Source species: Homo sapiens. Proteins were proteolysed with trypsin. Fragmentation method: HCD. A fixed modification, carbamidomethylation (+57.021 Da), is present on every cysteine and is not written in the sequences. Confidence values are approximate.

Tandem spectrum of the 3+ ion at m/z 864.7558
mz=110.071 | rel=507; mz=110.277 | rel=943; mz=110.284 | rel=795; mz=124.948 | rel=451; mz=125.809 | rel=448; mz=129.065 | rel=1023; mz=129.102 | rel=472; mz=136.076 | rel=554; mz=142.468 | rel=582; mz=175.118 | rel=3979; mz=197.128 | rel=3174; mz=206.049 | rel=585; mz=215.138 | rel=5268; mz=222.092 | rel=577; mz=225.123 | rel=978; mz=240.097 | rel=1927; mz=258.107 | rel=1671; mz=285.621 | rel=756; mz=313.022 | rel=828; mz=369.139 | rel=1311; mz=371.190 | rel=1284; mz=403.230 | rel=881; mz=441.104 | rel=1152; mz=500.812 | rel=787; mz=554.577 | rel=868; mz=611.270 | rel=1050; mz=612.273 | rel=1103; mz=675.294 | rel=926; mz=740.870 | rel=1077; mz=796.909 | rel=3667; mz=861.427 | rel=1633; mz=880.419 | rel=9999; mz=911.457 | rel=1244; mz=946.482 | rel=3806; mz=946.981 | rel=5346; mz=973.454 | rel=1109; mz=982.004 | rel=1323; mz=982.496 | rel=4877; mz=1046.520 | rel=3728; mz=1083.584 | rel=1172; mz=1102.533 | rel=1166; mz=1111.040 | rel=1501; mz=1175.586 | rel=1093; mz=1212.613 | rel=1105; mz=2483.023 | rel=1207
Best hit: EIEQEAAVELSQLRDPQHDLDR selected as M+1 (low, 60%); else EIEQ[Deamidated]EAAVELSQLRDPQHDLDR (very low, 30%)
From protein: Cytochrome b-c1 complex subunit Rieske, mitochondrial (UQCRFS1, P47985)
Taxon: Homo sapiens
Fragment annotation (first sequence):
mz=110.071 | rel=507 | ion=immonium H; mz=110.277 | rel=943 | ion=unassigned; mz=110.284 | rel=795 | ion=unassigned; mz=124.948 | rel=451 | ion=unassigned; mz=125.809 | rel=448 | ion=unassigned; mz=129.065 | rel=1023 | ion=unassigned; mz=129.102 | rel=472 | ion=unassigned; mz=136.076 | rel=554 | ion=unassigned; mz=142.468 | rel=582 | ion=unassigned; mz=175.118 | rel=3979 | ion=y1; mz=197.128 | rel=3174 | ion=unassigned; mz=206.049 | rel=585 | ion=unassigned; mz=215.138 | rel=5268 | ion=a2; mz=222.092 | rel=577 | ion=unassigned; mz=225.123 | rel=978 | ion=b2-H2O; mz=240.097 | rel=1927 | ion=internal-EQ-H2O; mz=258.107 | rel=1671 | ion=internal-EQ; mz=285.621 | rel=756 | ion=unassigned; mz=313.022 | rel=828 | ion=unassigned; mz=369.139 | rel=1311 | ion=unassigned; mz=371.190 | rel=1284 | ion=internal-IEQ; mz=403.230 | rel=881 | ion=y3; mz=441.104 | rel=1152 | ion=unassigned; mz=500.812 | rel=787 | ion=unassigned; mz=554.577 | rel=868 | ion=unassigned; mz=611.270 | rel=1050 | ion=b5-H2O; mz=612.273 | rel=1103 | ion=b5-H2O iso1; mz=675.294 | rel=926 | ion=unassigned; mz=740.870 | rel=1077 | ion=unassigned; mz=796.909 | rel=3667 | ion=y13++; mz=861.427 | rel=1633 | ion=y14++; mz=880.419 | rel=9999 | ion=y7; mz=911.457 | rel=1244 | ion=unassigned; mz=946.482 | rel=3806 | ion=y16++; mz=946.981 | rel=5346 | ion=y16++ iso1; mz=973.454 | rel=1109 | ion=unassigned; mz=982.004 | rel=1323 | ion=y17++; mz=982.496 | rel=4877 | ion=unassigned; mz=1046.520 | rel=3728 | ion=y18++; mz=1083.584 | rel=1172 | ion=unassigned; mz=1102.533 | rel=1166 | ion=unassigned; mz=1111.040 | rel=1501 | ion=unassigned; mz=1175.586 | rel=1093 | ion=unassigned; mz=1212.613 | rel=1105 | ion=unassigned; mz=2483.023 | rel=1207 | ion=unassigned